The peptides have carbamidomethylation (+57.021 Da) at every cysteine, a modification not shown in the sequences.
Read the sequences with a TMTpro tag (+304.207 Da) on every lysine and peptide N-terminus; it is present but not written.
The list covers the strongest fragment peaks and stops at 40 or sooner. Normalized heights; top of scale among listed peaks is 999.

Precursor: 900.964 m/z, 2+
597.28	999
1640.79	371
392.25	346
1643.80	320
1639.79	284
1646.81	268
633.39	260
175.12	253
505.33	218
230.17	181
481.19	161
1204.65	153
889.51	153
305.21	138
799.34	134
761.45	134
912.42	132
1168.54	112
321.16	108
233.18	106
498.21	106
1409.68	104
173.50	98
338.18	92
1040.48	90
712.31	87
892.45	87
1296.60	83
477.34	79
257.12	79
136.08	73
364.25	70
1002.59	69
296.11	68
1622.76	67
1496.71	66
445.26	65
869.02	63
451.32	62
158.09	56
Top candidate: SLQQQLSDVCYR (99%)
Mods: only the fixed ones | Chemical formula: C70[13C]7H126N20[15N]2O25S | Monoisotopic mass: 1799.9161 Da | Matched intensity: 68% | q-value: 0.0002 | Protein match: SEC14 domain and spectrin repeat-containing protein 1 (Sestd1, B5DFL9) | Taxon: Rattus norvegicus | Measured neutral mass: 1799.913 Da | Order not shown by the fragments: none
Annotation:
| m/z | ion |
|---|---|
| 175.12 | y1 +R |
| 338.18 | y2 +Y |
| 498.21 | y3 +C |
| 597.28 | y4 +V |
| 712.31 | y5 +D |
| 799.34 | y6 +S |
| 912.42 | y7 +L |
| 1040.48 | y8 +Q |
| 1168.54 | y9 +Q |
| 1296.60 | y10 +Q |
| 1409.68 | y11 +L |
| 392.25 | b1 +S |
| 505.33 | b2 +L |
| 633.39 | b3 +Q |
| 761.45 | b4 +Q |
| 889.51 | b5 +Q |
| 1002.59 | b6 +L |
| 1204.65 | b8 +SD |
| 158.09 | y1-NH3 |
| 321.16 | y2-NH3 |
| 481.19 | y3-NH3 |
| 364.25 | a1 |
| 477.34 | a2 |
| 892.45 | precursor-NH3²⁺ |
| 257.12 | int(QQ) |
| 136.08 | Imm-Y |
| 305.21 | tag ion |

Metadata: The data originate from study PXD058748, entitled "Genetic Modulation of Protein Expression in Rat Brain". Organism(s): Rattus norvegicus. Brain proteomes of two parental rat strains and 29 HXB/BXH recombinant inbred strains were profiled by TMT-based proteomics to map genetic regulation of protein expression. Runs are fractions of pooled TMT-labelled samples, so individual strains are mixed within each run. Sample conditions: material: whole brain. Digestion of the proteins employed trypsin. Measured on Orbitrap Fusion (HCD).